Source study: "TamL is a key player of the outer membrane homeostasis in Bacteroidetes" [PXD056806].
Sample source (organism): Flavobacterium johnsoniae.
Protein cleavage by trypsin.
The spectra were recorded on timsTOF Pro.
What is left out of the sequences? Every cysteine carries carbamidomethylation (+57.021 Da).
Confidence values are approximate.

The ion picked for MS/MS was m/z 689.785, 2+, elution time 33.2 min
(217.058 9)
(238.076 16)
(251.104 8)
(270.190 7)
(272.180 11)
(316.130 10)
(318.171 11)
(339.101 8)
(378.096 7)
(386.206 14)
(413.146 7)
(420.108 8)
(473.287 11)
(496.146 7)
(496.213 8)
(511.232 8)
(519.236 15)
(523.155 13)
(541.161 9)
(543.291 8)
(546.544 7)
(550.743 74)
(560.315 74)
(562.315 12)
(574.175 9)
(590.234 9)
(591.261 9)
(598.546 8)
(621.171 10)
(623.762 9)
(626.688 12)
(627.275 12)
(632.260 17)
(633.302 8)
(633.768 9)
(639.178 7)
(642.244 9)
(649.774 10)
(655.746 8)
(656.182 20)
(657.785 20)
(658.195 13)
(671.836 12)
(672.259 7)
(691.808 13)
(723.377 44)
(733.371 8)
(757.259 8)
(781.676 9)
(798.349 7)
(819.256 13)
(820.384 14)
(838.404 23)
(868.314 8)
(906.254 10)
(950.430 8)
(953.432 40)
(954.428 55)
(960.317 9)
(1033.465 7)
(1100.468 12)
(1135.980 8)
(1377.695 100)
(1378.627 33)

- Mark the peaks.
  y9++ (550.743); y5 (560.315); y6 (723.377); y8 (953.432); y7 (838.404); b5 (656.182); p-CH4SO++ (657.785); y10++ (632.260); y7-H2O (820.384); internal SANL (386.206); b4-H2O (523.155); b6 (819.256); y9 (1100.468); y4 (473.287); b4 (541.161); y10-NH3++ (623.762); y5-NH3 (543.291); a2 (251.104); y2-H2O (270.190); internal M[Oxidation]DD (378.096)

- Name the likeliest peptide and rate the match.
  DYM[Oxidation]DDYSANLR [99%]

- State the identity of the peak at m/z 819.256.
  The signal at m/z 819.256 corresponds to b6, namely the first 6 residues (DYMDDY), charge 1+.

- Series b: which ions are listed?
  b4, b5 and b6.

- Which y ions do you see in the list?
  y4, y5, y6, y7, y8, y9 and y10.

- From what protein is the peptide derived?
  RND transporter (BKM63_15975, A0A1J7BNW5), residues 128 to 138 (shared; other genes: 1).